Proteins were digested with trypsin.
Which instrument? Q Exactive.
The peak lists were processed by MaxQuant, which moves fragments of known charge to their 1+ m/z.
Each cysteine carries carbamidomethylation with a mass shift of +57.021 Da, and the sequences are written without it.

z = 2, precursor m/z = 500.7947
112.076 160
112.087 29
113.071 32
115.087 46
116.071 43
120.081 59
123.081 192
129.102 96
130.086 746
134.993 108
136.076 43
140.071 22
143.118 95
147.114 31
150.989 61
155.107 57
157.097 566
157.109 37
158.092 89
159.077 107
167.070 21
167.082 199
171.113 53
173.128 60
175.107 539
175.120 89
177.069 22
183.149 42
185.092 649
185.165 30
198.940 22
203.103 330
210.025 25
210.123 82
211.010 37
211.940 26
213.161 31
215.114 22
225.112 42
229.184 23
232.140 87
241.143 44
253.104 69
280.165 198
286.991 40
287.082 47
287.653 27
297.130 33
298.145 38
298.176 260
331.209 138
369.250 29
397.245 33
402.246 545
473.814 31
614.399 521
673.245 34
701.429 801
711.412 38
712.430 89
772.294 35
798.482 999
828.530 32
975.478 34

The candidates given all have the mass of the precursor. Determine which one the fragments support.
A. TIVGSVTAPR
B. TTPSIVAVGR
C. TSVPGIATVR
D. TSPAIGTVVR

Answer B: TTPSIVAVGR.

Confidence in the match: very high
Ions assigned:
175.120,y1
232.140,y2
331.209,y3
402.246,y4
614.399,y6
701.429,y7
798.482,y8
203.103,b2
157.109,y1-H2O
158.092,y1-NH3
215.114,y2-NH3
185.092,b2-H2O
175.107,a2
129.102,internal VG-CO
143.118,internal VA-CO
157.097,internal VG
171.113,internal VA
185.165,internal IV-CO
213.161,internal IV
280.165,internal PSI-H2O
298.176,internal PSI
397.245,internal PSIV
112.087,R-NH3 immonium